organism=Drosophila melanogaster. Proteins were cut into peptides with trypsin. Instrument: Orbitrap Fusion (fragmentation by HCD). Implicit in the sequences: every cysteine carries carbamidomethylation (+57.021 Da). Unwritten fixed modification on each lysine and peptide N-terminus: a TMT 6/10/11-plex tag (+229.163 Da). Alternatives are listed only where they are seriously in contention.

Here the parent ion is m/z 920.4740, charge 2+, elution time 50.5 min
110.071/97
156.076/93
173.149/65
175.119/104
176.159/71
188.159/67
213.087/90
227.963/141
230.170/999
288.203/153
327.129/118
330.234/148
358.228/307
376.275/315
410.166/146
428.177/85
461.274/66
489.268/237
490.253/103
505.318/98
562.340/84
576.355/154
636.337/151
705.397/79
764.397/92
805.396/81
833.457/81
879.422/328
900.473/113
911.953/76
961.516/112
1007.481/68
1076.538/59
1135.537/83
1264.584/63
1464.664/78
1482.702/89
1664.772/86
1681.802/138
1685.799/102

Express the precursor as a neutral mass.
A neutral mass of 1838.933 Da follows from (m/z − 1.00728) × 2.

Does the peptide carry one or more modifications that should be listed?
None to report.

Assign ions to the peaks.
376.275 = y1 | 505.318 = y2 | 576.355 = y3 | 705.397 = y4 | 833.457 = y5 | 961.516 = y6 | 1076.538 = y7 | 1482.702 = y10 | 358.228 = b1 | 489.268 = b2 | 636.337 = b3 | 764.397 = b4 | 879.422 = b5 | 1007.481 = b6 | 1135.537 = b7 | 1264.584 = b8 | 1464.664 = b10 | 330.234 = a1 | 461.274 = a2 | 911.953 = precursor-17^2 | 230.170 = cleaved tag

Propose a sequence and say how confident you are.
QMFQDQQEAEK
Confidence: fairly high, 90%

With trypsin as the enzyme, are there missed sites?
The peptide contains none.

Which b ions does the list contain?
b1, b2, b3, b4, b5, b6, b7, b8 and b10.

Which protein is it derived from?
Dynein heavy chain, cytoplasmic (Dhc64C, P37276), residues 3227 to 3237.

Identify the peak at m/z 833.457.
For m/z 833.457, the assignment is y5: the last 5 residues (QEAEK), charge 1+.